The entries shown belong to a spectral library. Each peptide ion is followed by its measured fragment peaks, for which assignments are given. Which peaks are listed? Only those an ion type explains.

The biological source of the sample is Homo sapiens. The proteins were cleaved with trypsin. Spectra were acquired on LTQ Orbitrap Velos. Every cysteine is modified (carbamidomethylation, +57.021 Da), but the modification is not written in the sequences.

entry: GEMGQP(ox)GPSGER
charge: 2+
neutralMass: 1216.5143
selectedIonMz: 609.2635
m_z: [84.045, 101.071, 102.055, 104.053, 112.088, 158.092, 159.076, 169.060, 171.076, 175.119, 186.087, 187.071, 189.068, 300.101, 317.127, 318.110, 358.172, 361.181, 371.153, 375.133, 413.193, 545.260, 585.257, 602.288, 697.317, 698.310, 715.336, 843.397, 883.382, 900.414, 1031.448]
intensity: [6, 14, 3, 44, 3, 3, 16, 2, 3, 17, 7, 19, 6, 2, 9, 6, 6, 5, 2, 2, 2, 9, 2, 8, 2, 6, 100, 3, 6, 16, 2]
assignment: ["immonium E-H2O", "immonium Q", "immonium E", "immonium M", "immonium R-NH3", "y1-NH3", "a2", "b2-H2O", "int P(ox)G", "y1", "int GQ", "b2", "int MG", "b3-H2O", "int MGQ", "b3", "y7^2", "y3", "int PSGE", "b4", "y8-H2O^2", "y5", "y6-NH3", "y6", "y7-H2O", "y7-NH3", "y7", "y8", "y9-NH3", "y9", "y10"]
Confidence in the match: probable